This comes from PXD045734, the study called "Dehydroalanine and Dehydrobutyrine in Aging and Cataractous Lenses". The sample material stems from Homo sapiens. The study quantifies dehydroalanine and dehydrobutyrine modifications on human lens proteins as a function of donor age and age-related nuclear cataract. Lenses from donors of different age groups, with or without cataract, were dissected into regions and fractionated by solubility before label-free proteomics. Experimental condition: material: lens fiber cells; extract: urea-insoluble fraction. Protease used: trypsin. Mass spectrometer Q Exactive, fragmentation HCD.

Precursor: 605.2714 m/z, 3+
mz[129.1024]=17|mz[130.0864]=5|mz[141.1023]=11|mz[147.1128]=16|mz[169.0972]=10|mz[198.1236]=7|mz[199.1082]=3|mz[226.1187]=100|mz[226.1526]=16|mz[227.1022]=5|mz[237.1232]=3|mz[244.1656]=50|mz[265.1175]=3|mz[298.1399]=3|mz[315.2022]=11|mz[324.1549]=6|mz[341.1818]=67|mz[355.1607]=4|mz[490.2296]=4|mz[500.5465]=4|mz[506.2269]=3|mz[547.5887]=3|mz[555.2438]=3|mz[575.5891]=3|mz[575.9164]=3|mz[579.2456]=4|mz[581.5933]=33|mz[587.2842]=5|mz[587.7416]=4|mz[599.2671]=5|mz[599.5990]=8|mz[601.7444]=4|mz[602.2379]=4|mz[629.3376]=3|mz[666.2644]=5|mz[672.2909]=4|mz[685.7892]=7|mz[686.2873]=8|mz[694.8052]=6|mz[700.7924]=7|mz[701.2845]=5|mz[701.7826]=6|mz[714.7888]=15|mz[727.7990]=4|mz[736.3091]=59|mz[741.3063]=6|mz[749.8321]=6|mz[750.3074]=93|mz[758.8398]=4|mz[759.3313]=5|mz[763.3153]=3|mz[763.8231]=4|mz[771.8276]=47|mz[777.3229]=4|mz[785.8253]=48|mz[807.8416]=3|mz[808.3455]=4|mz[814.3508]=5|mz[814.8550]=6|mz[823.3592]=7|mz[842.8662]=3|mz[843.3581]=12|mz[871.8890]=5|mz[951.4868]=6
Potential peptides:
- APEQEQAAPGPAAGGEAPK plus a calcium ion in place of two protons (+37.947 Da), site not determined, fairly confident
Explained peaks:
129.1024 → y_1-H2O
130.0864 → y_1-NH3
141.1023 → a_2
147.1128 → y_1
169.0972 → b_2
226.1187 → internal APG
244.1656 → y_2
298.1399 → b_3
315.2022 → y_3
355.1607 → internal PEQ
506.2269 → y_16 3+
581.5933 → y_18 3+
599.2671 → precursor-H2O 3+
599.5990 → precursor-NH3 3+
694.8052 → y_15 2+
749.8321 → y_16-H2O 2+
758.8398 → y_16 2+
814.3508 → y_17-H2O 2+
814.8550 → y_17-NH3 2+
823.3592 → y_17 2+
871.8890 → y_18 2+
951.4868 → y_11